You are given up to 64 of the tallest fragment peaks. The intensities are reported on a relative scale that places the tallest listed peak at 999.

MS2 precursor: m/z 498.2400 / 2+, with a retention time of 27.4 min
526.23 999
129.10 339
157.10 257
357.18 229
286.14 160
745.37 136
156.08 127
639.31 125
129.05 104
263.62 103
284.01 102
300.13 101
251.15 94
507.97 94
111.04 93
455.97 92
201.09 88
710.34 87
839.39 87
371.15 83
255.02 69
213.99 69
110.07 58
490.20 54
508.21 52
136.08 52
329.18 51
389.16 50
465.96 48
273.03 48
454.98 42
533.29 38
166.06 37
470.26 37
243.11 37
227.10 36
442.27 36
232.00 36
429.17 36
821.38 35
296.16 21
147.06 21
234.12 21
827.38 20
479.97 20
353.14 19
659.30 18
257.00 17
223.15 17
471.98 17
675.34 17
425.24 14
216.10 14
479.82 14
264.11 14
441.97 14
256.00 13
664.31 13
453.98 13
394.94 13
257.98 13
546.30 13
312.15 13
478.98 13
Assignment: GVEAIPEGSH (prob. 0.90)
Molecular formula: C42H66N12O16; Calculated monoisotopic mass: 994.4720 Da; Mass error: -6.6 ppm; Explained intensity: 66%; Cleavages seen: 8 of 9; Protein's organism: Homo sapiens
Matched peaks: 110.07 is Imm-H, 129.10 is a2, 156.08 is y1, 157.10 is b2, 201.09 is EA internal, 227.10 is PE internal, 243.11 is y2, 263.62 is y5^2, 286.14 is b3, 300.13 is y3, 329.18 is a4, 357.18 is b4, 371.15 is PEGS internal, 429.17 is y4, 442.27 is a5, 470.26 is b5, 508.21 is y5-H2O, 526.23 is y5, 639.31 is y6, 710.34 is y7, 821.38 is y8-H2O, 839.39 is y8

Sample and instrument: The sample derives from Homo sapiens. The fragments were produced by HCD.